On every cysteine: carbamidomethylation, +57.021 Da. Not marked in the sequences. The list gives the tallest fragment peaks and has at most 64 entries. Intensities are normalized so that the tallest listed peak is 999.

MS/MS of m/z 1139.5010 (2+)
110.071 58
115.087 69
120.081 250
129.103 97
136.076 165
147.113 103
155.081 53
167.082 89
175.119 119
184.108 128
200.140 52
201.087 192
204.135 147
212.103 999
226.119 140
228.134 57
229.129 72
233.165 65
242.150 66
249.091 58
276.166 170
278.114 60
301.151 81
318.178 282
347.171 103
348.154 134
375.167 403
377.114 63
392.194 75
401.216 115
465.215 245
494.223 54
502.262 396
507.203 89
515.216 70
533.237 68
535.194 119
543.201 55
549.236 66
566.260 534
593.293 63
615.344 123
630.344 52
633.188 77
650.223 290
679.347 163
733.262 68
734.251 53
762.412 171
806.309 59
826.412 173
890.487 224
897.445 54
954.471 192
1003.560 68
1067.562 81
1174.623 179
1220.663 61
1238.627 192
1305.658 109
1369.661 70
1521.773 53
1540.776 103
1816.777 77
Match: SAPNYCDTMGNLGAFITM[Oxidation]NGK, probability 99%
Modified residues: oxidation on M18
Molecular formula: C95H148N26O33S3
Theoretical neutral mass: 2276.9864 Da
Precursor error: +0.4 ppm
Bond coverage: 13 of 20
Residues whose order the peaks leave open: S1-Y5, C6-T8, G10-N11
Annotation: 147.113 is y1, 204.135 is y2, 318.178 is y3, 465.215 is y4, 566.260 is y5, 679.347 is y6, 826.412 is y7, 897.445 is y8, 954.471 is y9, 1067.562 is y10, 1238.627 is y12, 1369.661 is y13, 533.237 is b5, 129.103 is y1-H2O, 301.151 is y3-NH3, 401.216 is y4-CH4SO, 502.262 is y5-CH4SO, 549.236 is y5-NH3, 615.344 is y6-CH4SO, 762.412 is y7-CH4SO, 1003.560 is y10-CH4SO, 1174.623 is y12-CH4SO, 1305.658 is y13-CH4SO, 228.134 is a3, 242.150 is internal LGA, 375.167 is internal PNY, 377.114 is internal CDT, 535.194 is internal PNYC, 650.223 is internal PNYCD, 120.081 is imm(F), 136.076 is imm(Y)

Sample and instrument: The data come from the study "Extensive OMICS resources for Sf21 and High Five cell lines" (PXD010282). Species listed for the study: Spodoptera frugiperda and Trichoplusia ni. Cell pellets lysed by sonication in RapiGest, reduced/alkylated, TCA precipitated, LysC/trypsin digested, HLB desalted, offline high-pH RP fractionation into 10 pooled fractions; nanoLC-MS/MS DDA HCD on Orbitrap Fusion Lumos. Experimental condition: strain: Sf21; material: cells; extract: tryptic peptides, high pH reversed-phase prefractionated; method: MaxQuant Andromeda peak list, HCD FTMS. Protein digestion was performed with trypsin. Note that fragments of known charge are reported as if singly charged.